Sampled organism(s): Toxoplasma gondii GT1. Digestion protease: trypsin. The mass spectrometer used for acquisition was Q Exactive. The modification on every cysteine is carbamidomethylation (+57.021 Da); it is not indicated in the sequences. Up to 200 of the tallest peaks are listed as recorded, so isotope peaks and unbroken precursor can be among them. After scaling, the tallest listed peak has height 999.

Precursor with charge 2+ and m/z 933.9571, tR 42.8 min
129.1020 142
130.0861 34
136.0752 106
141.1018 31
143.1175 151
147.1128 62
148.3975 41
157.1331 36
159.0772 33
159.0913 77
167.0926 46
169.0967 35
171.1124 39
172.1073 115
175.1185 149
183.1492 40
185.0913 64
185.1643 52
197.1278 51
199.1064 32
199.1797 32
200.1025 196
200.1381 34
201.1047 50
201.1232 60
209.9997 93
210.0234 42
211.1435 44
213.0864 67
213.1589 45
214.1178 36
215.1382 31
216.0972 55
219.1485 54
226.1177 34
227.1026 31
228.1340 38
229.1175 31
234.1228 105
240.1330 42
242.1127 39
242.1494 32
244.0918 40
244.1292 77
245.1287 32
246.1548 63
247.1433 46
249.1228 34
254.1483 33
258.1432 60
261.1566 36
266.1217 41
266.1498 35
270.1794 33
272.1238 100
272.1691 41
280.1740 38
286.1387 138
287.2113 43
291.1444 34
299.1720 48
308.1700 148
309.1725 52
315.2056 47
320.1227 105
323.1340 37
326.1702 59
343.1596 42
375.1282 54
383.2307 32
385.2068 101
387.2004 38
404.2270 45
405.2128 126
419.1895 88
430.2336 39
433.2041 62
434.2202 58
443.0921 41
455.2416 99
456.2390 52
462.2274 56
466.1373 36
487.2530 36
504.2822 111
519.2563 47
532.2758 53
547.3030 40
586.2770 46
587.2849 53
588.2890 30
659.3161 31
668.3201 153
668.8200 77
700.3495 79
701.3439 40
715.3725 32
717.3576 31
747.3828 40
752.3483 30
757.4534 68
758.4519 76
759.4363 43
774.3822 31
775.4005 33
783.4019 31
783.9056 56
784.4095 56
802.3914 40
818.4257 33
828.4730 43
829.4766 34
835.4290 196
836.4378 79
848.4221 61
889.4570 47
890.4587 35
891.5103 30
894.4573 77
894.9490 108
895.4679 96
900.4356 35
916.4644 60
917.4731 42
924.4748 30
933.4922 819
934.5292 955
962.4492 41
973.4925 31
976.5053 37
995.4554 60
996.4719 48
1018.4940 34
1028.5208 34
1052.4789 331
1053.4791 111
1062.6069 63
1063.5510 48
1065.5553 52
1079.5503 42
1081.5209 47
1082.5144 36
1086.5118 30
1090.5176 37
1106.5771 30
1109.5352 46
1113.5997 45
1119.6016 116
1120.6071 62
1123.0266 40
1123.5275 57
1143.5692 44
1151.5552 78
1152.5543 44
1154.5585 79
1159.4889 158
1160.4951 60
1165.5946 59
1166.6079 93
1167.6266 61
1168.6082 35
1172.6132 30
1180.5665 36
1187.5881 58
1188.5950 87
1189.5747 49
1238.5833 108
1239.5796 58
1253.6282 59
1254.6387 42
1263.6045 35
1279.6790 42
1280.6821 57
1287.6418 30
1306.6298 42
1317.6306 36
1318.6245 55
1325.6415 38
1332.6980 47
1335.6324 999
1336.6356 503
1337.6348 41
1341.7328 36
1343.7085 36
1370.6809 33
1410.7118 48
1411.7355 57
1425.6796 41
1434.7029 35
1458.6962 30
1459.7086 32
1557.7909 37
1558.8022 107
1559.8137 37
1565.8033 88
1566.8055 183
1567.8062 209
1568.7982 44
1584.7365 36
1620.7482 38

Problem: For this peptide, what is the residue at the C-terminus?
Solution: R = arginine.

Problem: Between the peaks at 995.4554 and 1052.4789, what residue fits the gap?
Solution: It works out to 57.0235, which fits glycine (G) (residue mass 57.0215).

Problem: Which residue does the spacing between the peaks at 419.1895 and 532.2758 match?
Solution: The residue matching the gap of 113.0863 is leucine or isoleucine (L/I), residue mass 113.0841.

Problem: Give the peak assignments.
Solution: 175.1185: y1, 462.2274: y4, 835.4290: y7, 995.4554: y8, 1052.4789: y9, 1151.5552: y10, 1238.5833: y11, 1335.6324: y12, 668.3201: y12++, 247.1433: b2, 419.1895: b4, 532.2758: b5, 1317.6306: y12-H2O, 659.3161: y12-H2O++, 219.1485: a2, 504.2822: a5, 226.1177: int SVG-H2O, 244.1292: int SVG, 286.1387: int DGL, 320.1227: int FDG, 433.2041: int FDGL, 136.0752: imm(Y), 668.8200: y12++ isotope, 836.4378: y7 isotope, 1053.4791: y9 isotope, 1152.5543: y10 isotope, 1239.5796: y11 isotope, 1318.6245: y12-H2O isotope, 1336.6356: y12 isotope, 1337.6348: y12 2nd isotope

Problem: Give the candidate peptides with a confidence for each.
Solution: VFDGLPSVGCPLYSAER
Conf.: near certain, 99%
Competing matches: none

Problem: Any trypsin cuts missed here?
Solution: No missed cleavages.

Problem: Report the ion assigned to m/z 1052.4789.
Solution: The signal at m/z 1052.4789 corresponds to y9, namely the last 9 residues (GCPLYSAER), charge 1+.